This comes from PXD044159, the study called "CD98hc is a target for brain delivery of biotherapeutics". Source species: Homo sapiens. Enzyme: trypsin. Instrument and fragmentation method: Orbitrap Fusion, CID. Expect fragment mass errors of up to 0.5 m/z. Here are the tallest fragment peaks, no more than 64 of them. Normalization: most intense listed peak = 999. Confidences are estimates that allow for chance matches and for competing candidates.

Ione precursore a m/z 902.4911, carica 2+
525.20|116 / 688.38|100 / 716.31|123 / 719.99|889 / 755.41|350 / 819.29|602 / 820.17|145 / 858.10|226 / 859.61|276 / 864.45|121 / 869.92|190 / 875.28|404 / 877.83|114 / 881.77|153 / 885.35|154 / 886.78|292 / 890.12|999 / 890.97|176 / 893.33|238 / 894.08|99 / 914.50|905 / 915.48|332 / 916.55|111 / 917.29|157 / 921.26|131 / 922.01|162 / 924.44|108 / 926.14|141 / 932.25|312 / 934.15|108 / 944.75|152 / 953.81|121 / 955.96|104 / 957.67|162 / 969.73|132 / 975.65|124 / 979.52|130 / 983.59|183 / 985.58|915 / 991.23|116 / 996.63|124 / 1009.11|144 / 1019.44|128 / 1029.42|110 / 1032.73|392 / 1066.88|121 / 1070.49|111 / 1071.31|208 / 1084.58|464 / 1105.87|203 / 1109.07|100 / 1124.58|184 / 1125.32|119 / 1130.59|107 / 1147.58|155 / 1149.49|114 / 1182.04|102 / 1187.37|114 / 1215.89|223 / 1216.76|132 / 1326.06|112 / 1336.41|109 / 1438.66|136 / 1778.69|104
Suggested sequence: MYAPAWVAPEALQK(tmt) (prob. 95%)
Modified residues: a TMT 6/10/11-plex tag on K14
Precursor error: +4.7 ppm
Explained intensity: 37%
Protein match: Scaffold protein ILK (ILK, Q13418)
Position in protein: 350-363
Species: Homo sapiens
Measured neutral mass: 1802.968 Da
Residues the ladder does not order: M1-Y2, P4-W6, P9-E10, L12-K14
Assignments:
525.20|116 unassigned / 688.38|100 y4+ / 716.31|123 unassigned / 719.99|889 y11++ / 755.41|350 y12++ / 819.29|602 b7+ / 820.17|145 b7+ M+1 / 858.10|226 unassigned / 859.61|276 unassigned / 864.45|121 unassigned / 869.92|190 unassigned / 875.28|404 unassigned / 877.83|114 unassigned / 881.77|153 unassigned / 885.35|154 unassigned / 886.78|292 unassigned / 890.12|999 unassigned / 890.97|176 unassigned / 893.33|238 prec-H2O++ / 894.08|99 unassigned / 914.50|905 y6+ / 915.48|332 y6+ M+1 / 916.55|111 unassigned / 917.29|157 unassigned / 921.26|131 unassigned / 922.01|162 unassigned / 924.44|108 unassigned / 926.14|141 unassigned / 932.25|312 unassigned / 934.15|108 unassigned / 944.75|152 unassigned / 953.81|121 unassigned / 955.96|104 unassigned / 957.67|162 unassigned / 969.73|132 unassigned / 975.65|124 unassigned / 979.52|130 unassigned / 983.59|183 unassigned / 985.58|915 y7+ / 991.23|116 unassigned / 996.63|124 unassigned / 1009.11|144 unassigned / 1019.44|128 unassigned / 1029.42|110 unassigned / 1032.73|392 unassigned / 1066.88|121 unassigned / 1070.49|111 unassigned / 1071.31|208 unassigned / 1084.58|464 y8+ / 1105.87|203 unassigned / 1109.07|100 unassigned / 1124.58|184 unassigned / 1125.32|119 unassigned / 1130.59|107 unassigned / 1147.58|155 unassigned / 1149.49|114 unassigned / 1182.04|102 unassigned / 1187.37|114 b11+ / 1215.89|223 unassigned / 1216.76|132 unassigned / 1326.06|112 unassigned / 1336.41|109 unassigned / 1438.66|136 y11+ / 1778.69|104 unassigned